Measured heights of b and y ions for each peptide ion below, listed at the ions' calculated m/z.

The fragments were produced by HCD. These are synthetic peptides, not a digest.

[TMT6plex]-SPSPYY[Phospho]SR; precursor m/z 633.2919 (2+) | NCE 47
1. (175.119 92.0%) = y1
2. (262.151 25.0%) = y2
3. (317.202 88.0%) = b1
4. (383.152 7.0%) = y5++
5. (414.255 5.0%) = b2
6. (501.287 100.0%) = b3
7. (668.244 11.0%) = y4
8. (761.403 22.0%) = b5
9. (765.297 47.0%) = y5
10. (852.329 14.0%) = y6
11. (949.382 31.0%) = y7

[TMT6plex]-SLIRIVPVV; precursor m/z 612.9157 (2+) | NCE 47
1. (118.086 2.7%) = y1
2. (217.155 10.7%) = y2
3. (314.207 21.3%) = y3
4. (317.202 26.7%) = b1
5. (350.239 100.0%) = b4++
6. (406.781 13.3%) = b5++
7. (413.276 2.7%) = y4
8. (430.286 82.7%) = b2
9. (456.316 6.7%) = b6++
10. (504.842 8.0%) = b7++
11. (543.370 44.0%) = b3
12. (699.471 10.7%) = b4
13. (812.556 4.0%) = b5
14. (908.629 4.0%) = y8
15. (911.624 2.7%) = b6

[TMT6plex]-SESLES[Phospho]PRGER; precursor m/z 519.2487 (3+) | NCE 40
1. (175.119 46.0%) = y1
2. (307.672 100.0%) = y5++
3. (317.202 7.0%) = b1
4. (361.183 18.0%) = y3
5. (446.245 27.0%) = b2
6. (533.277 49.0%) = b3
7. (646.361 20.0%) = b4
8. (775.404 10.0%) = b5

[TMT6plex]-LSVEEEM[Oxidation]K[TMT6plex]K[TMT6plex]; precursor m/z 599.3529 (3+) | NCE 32
1. (343.254 86.8%) = b1
2. (367.270 32.3%) = y2++
3. (376.276 47.1%) = y1
4. (430.286 35.3%) = b2
5. (440.788 42.7%) = y3++
6. (505.309 41.2%) = y4++
7. (529.355 32.3%) = b3
8. (569.831 35.3%) = y5++
9. (634.352 11.8%) = y6++
10. (658.397 60.3%) = b4
11. (683.886 17.7%) = y7++
12. (710.892 16.2%) = b8++
13. (727.402 100.0%) = y8++
14. (733.534 5.9%) = y2
15. (916.482 47.1%) = b6

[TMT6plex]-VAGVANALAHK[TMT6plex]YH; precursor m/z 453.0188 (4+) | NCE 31
1. (156.077 14.0%) = y1
2. (319.140 10.0%) = y2
3. (329.239 8.0%) = b1
4. (333.198 1.0%) = y6+++
5. (338.703 2.0%) = y3++
6. (356.877 1.0%) = y7+++
7. (400.276 9.0%) = b2
8. (407.232 24.0%) = y4++
9. (442.751 34.0%) = y5++
10. (457.297 100.0%) = b3
11. (499.293 23.0%) = y6++
12. (534.811 27.0%) = y7++
13. (556.366 66.0%) = b4
14. (591.833 37.0%) = y8++
15. (627.351 19.0%) = y9++
16. (676.398 11.0%) = y3
17. (741.446 5.0%) = b6
18. (812.483 3.0%) = b7
19. (813.457 7.0%) = y4
20. (884.494 5.0%) = y5

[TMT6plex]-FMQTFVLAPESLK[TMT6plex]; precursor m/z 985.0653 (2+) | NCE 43
1. (376.276 72.0%) = y1
2. (377.239 100.0%) = b1
3. (489.360 21.0%) = y2
4. (508.279 53.0%) = b2
5. (576.392 35.0%) = y3
6. (636.338 52.0%) = b3
7. (705.434 5.0%) = y4
8. (737.385 48.0%) = b4
9. (802.487 53.0%) = y5
10. (873.524 19.0%) = y6
11. (884.454 45.0%) = b5
12. (983.522 30.0%) = b6
13. (986.608 8.0%) = y7
14. (1085.677 3.0%) = y8
15. (1096.606 15.0%) = b7
16. (1167.643 5.0%) = b8
17. (1232.745 1.0%) = y9

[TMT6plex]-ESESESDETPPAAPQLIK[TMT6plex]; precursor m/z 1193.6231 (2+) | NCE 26
1. (359.213 6.0%) = b1
2. (376.276 55.0%) = y1
3. (489.360 12.0%) = y2
4. (575.287 10.0%) = b3
5. (602.444 12.0%) = y3
6. (791.362 16.0%) = b5
7. (827.555 87.0%) = y5
8. (878.394 10.0%) = b6
9. (898.592 25.0%) = y6
10. (993.421 42.0%) = b7
11. (1066.682 13.0%) = y8
12. (1122.464 20.0%) = b8
13. (1163.735 100.0%) = y9
14. (1223.511 89.0%) = b9
15. (1264.783 13.0%) = y10
16. (1393.825 14.0%) = y11
17. (1559.691 17.0%) = b13